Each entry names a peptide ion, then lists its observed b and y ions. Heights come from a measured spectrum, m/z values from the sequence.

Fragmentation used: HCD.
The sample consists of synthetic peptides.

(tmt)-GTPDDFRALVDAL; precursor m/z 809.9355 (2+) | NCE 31
203.139[1] = y2+
287.192[3] = b1+
388.239[13] = b2+
509.761[6] = b7++
545.280[2] = b8++
600.319[14] = b4+
601.822[4] = b9++
651.356[6] = b10++
708.870[100] = b11++
715.346[53] = b5+
744.388[12] = b12++
862.414[2] = b6+
904.525[52] = y8+
1019.552[9] = y9+
1231.632[8] = y11+
1332.679[1] = y12+

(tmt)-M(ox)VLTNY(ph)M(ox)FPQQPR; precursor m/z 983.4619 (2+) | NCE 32
175.119[20] = y1+
272.172[100] = y2+
377.206[55] = b1+
400.230[29] = y3+
476.274[45] = b2+
528.289[7] = y4+
589.358[42] = b3+
625.342[78] = y5+
690.406[11] = b4+
772.410[23] = y6+
804.449[7] = b5+
1047.478[5] = b6+
1276.518[10] = y9+
1341.582[7] = b8+
1377.566[21] = y10+
1490.650[10] = y11+
1566.693[8] = b10+
1589.718[8] = y12+

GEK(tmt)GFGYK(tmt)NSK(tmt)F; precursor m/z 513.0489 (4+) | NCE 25
166.086[7] = y1+
187.071[8] = b2+
272.668[5] = b3++
301.179[3] = b4++
374.713[7] = b5++
403.224[2] = b6++
434.592[7] = y7+++
442.592[7] = b8+++
480.606[2] = b9+++
483.615[5] = y8+++
484.756[2] = b7++
502.622[6] = y9+++
509.617[2] = b10+++
523.344[8] = y2+
541.342[21] = y5++
544.329[14] = b3+
601.351[9] = b4+
610.376[5] = y3+
621.708[32] = y10+++
622.874[13] = y6++
651.385[100] = y7++
663.385[3] = b8++
724.419[9] = y4+
724.919[8] = y8++
748.419[4] = b5+
753.429[11] = y9++
805.441[2] = b6+

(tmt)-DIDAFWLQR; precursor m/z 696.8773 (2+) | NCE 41
175.119[65] = y1+
303.178[14] = y2+
345.197[63] = b1+
416.262[10] = y3+
458.281[16] = b2+
573.308[100] = b3+
602.341[10] = y4+
644.345[92] = b4+
749.409[9] = y5+
791.414[100] = b5+
820.446[78] = y6+
935.473[12] = y7+
977.493[19] = b6+
1048.557[29] = y8+
1090.577[4] = b7+

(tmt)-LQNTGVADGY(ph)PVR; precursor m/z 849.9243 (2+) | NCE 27
175.119[20] = y1+
343.254[15] = b1+
371.240[10] = y3+
471.313[12] = b2+
585.356[7] = b3+
614.270[2] = y4+
671.291[100] = y5+
686.403[7] = b4+
743.425[3] = b5+
786.318[7] = y6+
842.493[11] = b6+
857.355[9] = y7+
913.530[7] = b7+
956.424[1] = y8+
1013.445[7] = y9+
1028.557[62] = b8+
1085.579[2] = b9+
1114.493[5] = y10+
1228.536[4] = y11+
1328.609[8] = b10+
1524.730[6] = b12+

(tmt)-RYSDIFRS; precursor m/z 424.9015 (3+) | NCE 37
106.050[3] = y1+
193.639[12] = b1++
262.151[7] = y2+
275.171[4] = b2++
318.687[4] = b3++
376.200[100] = b4++
386.271[2] = b1+
409.219[32] = y3+
432.742[15] = b5++
506.277[9] = b6++
522.303[27] = y4+
637.330[16] = y5+
724.362[8] = y6+
751.394[7] = b4+
864.478[3] = b5+
887.426[4] = y7+